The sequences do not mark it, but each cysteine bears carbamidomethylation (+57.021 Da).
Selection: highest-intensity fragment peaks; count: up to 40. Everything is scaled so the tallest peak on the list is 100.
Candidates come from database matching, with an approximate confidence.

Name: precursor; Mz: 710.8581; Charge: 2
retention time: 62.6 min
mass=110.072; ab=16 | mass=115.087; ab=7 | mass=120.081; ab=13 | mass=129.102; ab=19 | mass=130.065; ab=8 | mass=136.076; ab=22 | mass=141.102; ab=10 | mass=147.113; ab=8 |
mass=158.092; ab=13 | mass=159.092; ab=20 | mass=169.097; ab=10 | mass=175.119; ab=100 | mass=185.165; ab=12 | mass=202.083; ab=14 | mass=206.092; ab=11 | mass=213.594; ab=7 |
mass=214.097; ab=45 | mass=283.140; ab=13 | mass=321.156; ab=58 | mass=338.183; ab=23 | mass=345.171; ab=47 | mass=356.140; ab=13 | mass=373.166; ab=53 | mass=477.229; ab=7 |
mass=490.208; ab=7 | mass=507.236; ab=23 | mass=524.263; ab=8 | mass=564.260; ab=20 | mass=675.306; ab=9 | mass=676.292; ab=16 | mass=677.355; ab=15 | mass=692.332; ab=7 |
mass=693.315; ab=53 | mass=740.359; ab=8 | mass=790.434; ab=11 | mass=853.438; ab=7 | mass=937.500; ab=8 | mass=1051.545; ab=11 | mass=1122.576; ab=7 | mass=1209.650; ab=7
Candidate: SNPANFLLSTNDK [90%]
Modified residues: none | Backbone bonds with an ion: 9 of 12 | Species: Dreissena polymorpha | Measured neutral mass: 1419.702 Da
What each peak is:
Imm-F	120.081
y1-H2O	129.102
y1	147.113
b2	202.083
y4	477.229
y5	564.260
y6	677.355
y7	790.434
y8	937.500
y9	1051.545
y10	1122.576

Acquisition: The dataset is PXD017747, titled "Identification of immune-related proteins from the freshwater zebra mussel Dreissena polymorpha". The sample was sourced from Dreissena polymorpha. Digestion of the proteins employed trypsin. Instrument for these spectra: Q Exactive HF.